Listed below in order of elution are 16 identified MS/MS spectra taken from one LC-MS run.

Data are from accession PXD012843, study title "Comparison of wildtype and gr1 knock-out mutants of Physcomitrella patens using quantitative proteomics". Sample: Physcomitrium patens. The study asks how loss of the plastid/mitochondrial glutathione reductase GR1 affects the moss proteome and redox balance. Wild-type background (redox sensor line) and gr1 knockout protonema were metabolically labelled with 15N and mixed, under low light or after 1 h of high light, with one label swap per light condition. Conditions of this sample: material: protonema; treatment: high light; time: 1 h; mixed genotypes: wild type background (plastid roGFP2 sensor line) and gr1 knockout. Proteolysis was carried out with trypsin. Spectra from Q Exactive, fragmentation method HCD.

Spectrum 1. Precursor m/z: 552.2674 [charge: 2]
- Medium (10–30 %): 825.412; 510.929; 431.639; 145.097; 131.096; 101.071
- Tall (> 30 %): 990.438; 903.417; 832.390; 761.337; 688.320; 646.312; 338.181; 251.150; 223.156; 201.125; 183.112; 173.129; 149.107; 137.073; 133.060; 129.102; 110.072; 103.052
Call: ISAADGSTPER
Confidence in the match: strong, 90%
Protein: Uncharacterized protein (LOC112290166, A0A2K1JMS7)
Peak assignments:
646.31	y6
761.34	y7
832.39	y8
903.42	y9
990.44	y10
201.13	b2
183.11	b2-H2O
173.13	a2

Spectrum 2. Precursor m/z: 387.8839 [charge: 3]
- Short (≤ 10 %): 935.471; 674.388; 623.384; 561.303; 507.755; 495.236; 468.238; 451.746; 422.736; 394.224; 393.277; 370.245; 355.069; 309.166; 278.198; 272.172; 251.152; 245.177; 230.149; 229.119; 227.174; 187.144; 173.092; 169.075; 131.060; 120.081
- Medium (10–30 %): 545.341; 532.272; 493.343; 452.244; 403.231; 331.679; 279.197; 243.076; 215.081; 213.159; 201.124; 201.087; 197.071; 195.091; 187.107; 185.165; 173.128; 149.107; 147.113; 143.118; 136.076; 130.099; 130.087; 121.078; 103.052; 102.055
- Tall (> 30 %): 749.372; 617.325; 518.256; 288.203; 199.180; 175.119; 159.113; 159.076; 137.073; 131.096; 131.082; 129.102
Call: IISVDEETKK
Confidence in the match: strong, 90%
Protein: FAD-binding PCMH-type domain-containing protein (LOC112290963, A0A2K1JIL7)
Peak assignments:
147.11	y1
749.37	y6
935.47	y8
468.24	y8++
227.17	b2
129.10	y1-H2O
130.09	y1-NH3
617.33	y5-NH3
309.17	y5-NH3++
199.18	a2
102.06	imm(E)

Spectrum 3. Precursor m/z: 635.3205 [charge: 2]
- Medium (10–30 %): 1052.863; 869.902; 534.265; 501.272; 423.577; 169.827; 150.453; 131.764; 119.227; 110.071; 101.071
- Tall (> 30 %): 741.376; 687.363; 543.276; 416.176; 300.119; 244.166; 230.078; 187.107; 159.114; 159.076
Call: SVNDLPTPSDPK
Confidence in the match: strong, 90%
Protein: Predicted protein (LOC112282672, A9U4V5)
Peak assignments:
244.17	y2
543.28	y5
741.38	y7
187.11	b2
416.18	b4
159.11	a2
230.08	int. ND
300.12	int. PSD

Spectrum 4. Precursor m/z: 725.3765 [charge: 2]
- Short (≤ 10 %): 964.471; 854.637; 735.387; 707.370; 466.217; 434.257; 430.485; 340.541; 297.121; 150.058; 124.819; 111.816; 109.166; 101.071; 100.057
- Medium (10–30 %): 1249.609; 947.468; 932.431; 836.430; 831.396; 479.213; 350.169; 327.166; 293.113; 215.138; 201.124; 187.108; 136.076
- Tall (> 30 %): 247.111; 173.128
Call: TVDGIQTSVDSTVK
Confidence in the match: strong, 90%
Protein: Rhodanese domain-containing protein (LOC112282921, A0A7I4DPW0)
Peak assignments:
434.26	y4
735.39	y7
836.43	y8
964.47	y9
1249.61	y12
201.12	b2
947.47	y9-NH3
173.13	a2
101.07	imm(Q)

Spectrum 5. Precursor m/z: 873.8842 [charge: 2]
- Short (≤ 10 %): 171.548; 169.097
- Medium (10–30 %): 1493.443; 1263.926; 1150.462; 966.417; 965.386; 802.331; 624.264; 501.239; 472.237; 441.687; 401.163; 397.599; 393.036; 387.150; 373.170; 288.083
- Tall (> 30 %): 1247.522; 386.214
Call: VGDDLPANYADDDPNR
Confidence in the match: strong, 90%
Protein: 4-alpha-glucanotransferase (LOC112273235, A0A2K1IVN2)
Peak assignments:
386.21	y3
501.24	y4
802.33	y7
965.39	y8
1150.46	y10
1247.52	y11
624.26	y11++
387.15	b4
169.10	int. PA
288.08	int. GDD
401.16	int. GDDL

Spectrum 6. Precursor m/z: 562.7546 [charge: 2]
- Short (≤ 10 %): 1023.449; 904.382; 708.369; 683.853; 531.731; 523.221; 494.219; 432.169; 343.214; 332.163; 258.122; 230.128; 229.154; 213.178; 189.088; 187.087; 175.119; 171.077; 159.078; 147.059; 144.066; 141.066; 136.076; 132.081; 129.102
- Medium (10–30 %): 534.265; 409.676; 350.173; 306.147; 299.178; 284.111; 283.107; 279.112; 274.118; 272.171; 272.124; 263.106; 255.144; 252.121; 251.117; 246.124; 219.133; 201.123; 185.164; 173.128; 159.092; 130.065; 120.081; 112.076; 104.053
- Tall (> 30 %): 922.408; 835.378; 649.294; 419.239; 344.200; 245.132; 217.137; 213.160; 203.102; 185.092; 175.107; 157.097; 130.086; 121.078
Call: TTSWDDFPR
Confidence in the match: very strong, 99%
Protein: methylenetetrahydrofolate reductase (NADH) (LOC112276809, A9U4S7)
Peak assignments:
175.12	y1
272.17	y2
419.24	y3
534.27	y4
649.29	y5
835.38	y6
922.41	y7
1023.45	y8
203.10	b2
255.14	y2-NH3
409.68	y6-NH3++
904.38	y7-H2O
185.09	b2-H2O
272.12	b3-H2O
175.11	a2
171.08	int. TS-H2O
189.09	int. TS
246.12	int. SW-CO
274.12	int. SW
120.08	imm(F)
159.09	imm(W)

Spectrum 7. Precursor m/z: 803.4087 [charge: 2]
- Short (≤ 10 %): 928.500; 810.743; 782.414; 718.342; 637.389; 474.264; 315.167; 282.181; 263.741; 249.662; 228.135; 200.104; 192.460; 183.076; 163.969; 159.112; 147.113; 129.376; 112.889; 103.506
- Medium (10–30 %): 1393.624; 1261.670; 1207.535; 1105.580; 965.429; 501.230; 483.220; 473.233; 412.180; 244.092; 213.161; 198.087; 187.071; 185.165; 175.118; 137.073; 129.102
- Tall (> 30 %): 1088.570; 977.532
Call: ASGEGVQPQDYTLIK
Confidence in the match: strong, 90%
Protein: leucine--tRNA ligase (LOC112283068, A0A7I4BX43)
Peak assignments:
147.11	y1
637.39	y5
977.53	y8
1105.58	y9
1261.67	y11
501.23	b6
129.10	y1-H2O
1088.57	y9-NH3
198.09	b3-H2O
483.22	b6-H2O
473.23	a6
187.07	int. GE
228.14	int. VQ
244.09	int. QD
718.34	int. PQDYTL
Apparently also in the isolation window: VISVNQDNFDAEVR/2 at m/z 803.40, with y1 175.12, b2 213.16, y4 474.26, y8 965.43, y10 1207.54, y12 1393.62

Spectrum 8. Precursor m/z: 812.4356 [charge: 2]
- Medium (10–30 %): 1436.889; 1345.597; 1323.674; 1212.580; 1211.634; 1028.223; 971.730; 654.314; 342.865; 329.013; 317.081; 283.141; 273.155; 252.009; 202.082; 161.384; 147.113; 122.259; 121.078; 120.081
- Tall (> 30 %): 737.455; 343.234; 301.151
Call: NSVLEQTDPPSIPVK
Confidence in the match: strong, 90%
Protein: Methionine aminopeptidase 2 (LOC112295619, A9RMQ4)
Peak assignments:
147.11	y1
343.23	y3
737.46	y7
202.08	b2
301.15	b3
283.14	b3-H2O
654.31	b6-NH3
273.16	a3

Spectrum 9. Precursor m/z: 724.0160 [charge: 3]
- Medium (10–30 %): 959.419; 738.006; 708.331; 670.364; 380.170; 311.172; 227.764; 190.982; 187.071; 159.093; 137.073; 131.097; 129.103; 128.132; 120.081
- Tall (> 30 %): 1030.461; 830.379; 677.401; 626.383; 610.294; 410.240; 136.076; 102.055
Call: APAAVAPVYGGGEAEGYSNFSR
Confidence in the match: strong, 90%
Protein: CCHC-type domain-containing protein (LOC112278274, A0A7I4D283)
Peak assignments:
610.29	y5
830.38	y7
959.42	y8
1030.46	y9
311.17	b4
410.24	b5
677.40	b8
187.07	int. GE
102.06	imm(E)
120.08	imm(F)
136.08	imm(Y)

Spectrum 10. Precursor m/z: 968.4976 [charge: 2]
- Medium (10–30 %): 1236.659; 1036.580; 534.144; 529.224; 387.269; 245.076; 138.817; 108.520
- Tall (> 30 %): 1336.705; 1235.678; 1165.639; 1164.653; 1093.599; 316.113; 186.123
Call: NVDEAATAAGNTGYTIVLR
Confidence in the match: strong, 90%
Protein: L-threonate dehydrogenase (LOC112275917, A0A2K1IJ05)
Peak assignments:
387.27	y3
1036.58	y9
1093.60	y10
1164.65	y11
1235.68	y12
1336.71	y13
529.22	b5
186.12	a2
245.08	int. DE
316.11	int. DEA

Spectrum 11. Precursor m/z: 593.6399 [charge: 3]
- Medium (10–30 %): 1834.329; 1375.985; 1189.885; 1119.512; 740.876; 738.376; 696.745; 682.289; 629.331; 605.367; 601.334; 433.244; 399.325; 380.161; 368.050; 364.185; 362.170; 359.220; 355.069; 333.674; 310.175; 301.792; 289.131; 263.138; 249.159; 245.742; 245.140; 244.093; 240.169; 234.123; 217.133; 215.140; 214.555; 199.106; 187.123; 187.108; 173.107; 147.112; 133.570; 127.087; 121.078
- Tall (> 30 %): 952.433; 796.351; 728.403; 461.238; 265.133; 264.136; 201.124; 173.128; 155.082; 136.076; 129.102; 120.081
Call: GPIPTYVVGVNEQDYK
Confidence in the match: strong, 90%
Peak assignments:
147.11	y1
310.18	y2
796.35	y6
952.43	y8
155.08	b2
629.33	b6
728.40	b7
129.10	y1-H2O
127.09	a2
240.17	a3
601.33	a6
362.17	int. PTY
364.19	int. TYV
461.24	int. PTYV
136.08	imm(Y)

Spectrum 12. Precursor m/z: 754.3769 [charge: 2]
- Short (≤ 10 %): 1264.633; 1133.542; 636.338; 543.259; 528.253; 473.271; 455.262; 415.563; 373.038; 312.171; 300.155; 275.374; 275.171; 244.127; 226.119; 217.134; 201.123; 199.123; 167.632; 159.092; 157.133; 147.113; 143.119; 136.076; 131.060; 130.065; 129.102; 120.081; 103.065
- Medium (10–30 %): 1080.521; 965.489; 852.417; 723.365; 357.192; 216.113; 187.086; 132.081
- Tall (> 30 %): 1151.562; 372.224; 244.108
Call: GWIADIESYTPGAK
Confidence in the match: very strong, 99%
Protein: Peroxiredoxin (LOC112287677, A9RWK3)
Peak assignments:
147.11	y1
275.17	y3
372.22	y4
473.27	y5
636.34	y6
723.37	y7
852.42	y8
965.49	y9
1080.52	y10
1151.56	y11
1264.63	y12
244.11	b2
357.19	b3
543.26	b5
129.10	y1-H2O
201.12	y2-NH3
455.26	y5-H2O
1133.54	y11-H2O
216.11	a2
226.12	int. PGA
300.16	int. IAD
136.08	imm(Y)
159.09	imm(W)

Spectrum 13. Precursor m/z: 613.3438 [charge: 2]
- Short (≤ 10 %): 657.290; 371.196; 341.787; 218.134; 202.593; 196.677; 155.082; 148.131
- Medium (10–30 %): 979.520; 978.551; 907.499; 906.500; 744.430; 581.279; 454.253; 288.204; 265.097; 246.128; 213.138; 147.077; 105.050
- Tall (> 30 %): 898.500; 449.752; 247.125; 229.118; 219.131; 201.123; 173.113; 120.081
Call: DLVPGDIVELR
Confidence in the match: strong, 90%
Protein: P-type Ca(2+) transporter (LOC112282415, A0A2K1L7J6)
Peak assignments:
288.20	y2
744.43	y6
898.50	y8
449.75	y8++
229.12	b2
201.12	a2
155.08	int. PG

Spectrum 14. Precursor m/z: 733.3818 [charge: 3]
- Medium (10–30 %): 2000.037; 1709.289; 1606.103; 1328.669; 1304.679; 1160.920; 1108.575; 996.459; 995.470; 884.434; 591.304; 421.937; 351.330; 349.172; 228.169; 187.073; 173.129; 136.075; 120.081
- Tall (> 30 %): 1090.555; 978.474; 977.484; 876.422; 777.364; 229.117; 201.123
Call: DLVDAGHSVTILTVGEELSDK
Confidence in the match: strong, 90%
Protein: NAD-dependent epimerase/dehydratase domain-containing protein (LOC112280526, A0A7I4DCI4)
Peak assignments:
349.17	y3
591.30	y5
777.36	y7
876.42	y8
977.48	y9
1090.56	y10
1304.68	y12
229.12	b2
995.47	b10
1108.58	b11
201.12	a2
187.07	int. DA

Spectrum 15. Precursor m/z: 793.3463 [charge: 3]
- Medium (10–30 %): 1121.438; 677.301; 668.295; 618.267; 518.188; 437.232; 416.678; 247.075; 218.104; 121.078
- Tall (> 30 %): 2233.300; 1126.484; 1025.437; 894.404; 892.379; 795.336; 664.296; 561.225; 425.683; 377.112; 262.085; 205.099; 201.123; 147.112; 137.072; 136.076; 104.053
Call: C[Carbamidomethyl]TDVSSTVDSSLTMVMGDDMVK
Confidence in the match: strong, 90%
Peak assignments:
147.11	y1
664.30	y6
795.34	y7
894.40	y8
1025.44	y9
1126.48	y10
262.09	b2
377.11	b3
1121.44	b11-H2O
201.12	int. TV
247.08	int. DM
104.05	imm(M)

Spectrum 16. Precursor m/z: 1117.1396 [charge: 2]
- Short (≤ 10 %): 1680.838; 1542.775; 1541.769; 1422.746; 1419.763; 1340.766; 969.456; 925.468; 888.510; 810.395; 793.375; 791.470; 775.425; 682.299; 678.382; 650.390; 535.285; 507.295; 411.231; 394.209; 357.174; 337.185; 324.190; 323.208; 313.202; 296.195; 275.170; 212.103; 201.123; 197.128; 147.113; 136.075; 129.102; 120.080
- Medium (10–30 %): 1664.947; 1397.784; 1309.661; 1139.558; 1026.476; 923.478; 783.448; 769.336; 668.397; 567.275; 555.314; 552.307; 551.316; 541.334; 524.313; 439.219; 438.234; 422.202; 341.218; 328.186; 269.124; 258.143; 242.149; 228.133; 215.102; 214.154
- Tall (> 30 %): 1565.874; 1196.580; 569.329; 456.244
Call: QIVDIVPAGPELIISEGELIK
Confidence in the match: very strong, 99%
Protein: Cytochrome f (petA, Q6YXL3)
Peak assignments:
147.11	y1
775.43	y7
888.51	y8
1340.77	y12
1397.78	y13
1565.87	y15
783.45	y15++
1664.95	y16
242.15	b2
341.22	b3
456.24	b4
569.33	b5
668.40	b6
129.10	y1-H2O
541.33	y5-H2O
323.21	b3-H2O
324.19	b3-NH3
438.23	b4-H2O
439.22	b4-NH3
551.32	b5-H2O
552.31	b5-NH3
650.39	b6-H2O
214.15	a2
197.13	int. VP
201.12	int. IS
215.10	int. VD
328.19	int. IVD